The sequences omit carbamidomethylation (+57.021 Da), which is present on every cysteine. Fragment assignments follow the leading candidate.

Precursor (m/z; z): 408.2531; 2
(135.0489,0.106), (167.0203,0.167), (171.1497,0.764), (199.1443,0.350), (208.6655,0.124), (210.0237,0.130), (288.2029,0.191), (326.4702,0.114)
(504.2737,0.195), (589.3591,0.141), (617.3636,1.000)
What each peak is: 288.2029 y2, 504.2737 y4, 617.3636 y5, 199.1443 b2, 171.1497 a2
Shortlist:
#1 VVLTDLR [very likely]
PTMs: none | Molecular formula: C36H66N10O11 | Calculated mass: 814.4913 Da | Source protein: WD repeat and coiled-coil-containing protein (WDCP, Q9H6R7) | Location: 34-40 | Neutral mass: 814.492 Da | Peptide ends: one end was not made by the enzyme | Order not shown by the fragments: T4-D5, L6-R7

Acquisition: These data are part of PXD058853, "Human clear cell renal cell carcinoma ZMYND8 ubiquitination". Biological source: Homo sapiens. Proteins were cut into peptides with trypsin. The peptides were measured on LTQ Orbitrap Elite. The peak lists were processed by MaxQuant, which moves fragments of known charge to their 1+ m/z.